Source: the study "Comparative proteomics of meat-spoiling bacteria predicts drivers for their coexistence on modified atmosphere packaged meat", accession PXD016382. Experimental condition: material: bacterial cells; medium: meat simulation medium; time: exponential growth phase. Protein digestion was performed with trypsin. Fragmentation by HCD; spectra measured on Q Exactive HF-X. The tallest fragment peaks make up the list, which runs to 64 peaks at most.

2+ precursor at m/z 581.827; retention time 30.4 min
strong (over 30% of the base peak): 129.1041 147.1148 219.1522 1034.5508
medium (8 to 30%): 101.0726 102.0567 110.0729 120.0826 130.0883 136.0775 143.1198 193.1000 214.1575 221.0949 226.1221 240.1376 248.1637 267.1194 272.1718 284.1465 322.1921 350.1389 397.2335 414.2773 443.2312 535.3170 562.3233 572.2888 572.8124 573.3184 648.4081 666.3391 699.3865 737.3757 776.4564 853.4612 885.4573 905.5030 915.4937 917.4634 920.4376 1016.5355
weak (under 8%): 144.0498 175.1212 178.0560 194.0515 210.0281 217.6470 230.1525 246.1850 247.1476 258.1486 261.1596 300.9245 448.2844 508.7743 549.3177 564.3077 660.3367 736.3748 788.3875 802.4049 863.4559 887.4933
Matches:
1. KEEQLSSLTK, probability 99%
Mods: none; Cleavages seen: 9 of 9; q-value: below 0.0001; Residues whose order the peaks leave open: none
Identified fragments: [(101.0726, "imm. Q"), (102.0567, "imm. E"), (129.1041, "y1-H2O"), (130.0883, "y1-NH3"), (147.1148, "y1"), (230.1525, "a2"), (240.1376, "b2-H2O"), (248.1637, "y2"), (258.1486, "b2"), (448.2844, "y4"), (508.7743, "b9^2"), (535.3170, "y5"), (573.3184, "p-NH3^2"), (648.4081, "y6"), (776.4564, "y7"), (802.4049, "b7"), (887.4933, "y8-H2O"), (905.5030, "y8"), (915.4937, "b8"), (1016.5355, "b9"), (1034.5508, "y9")]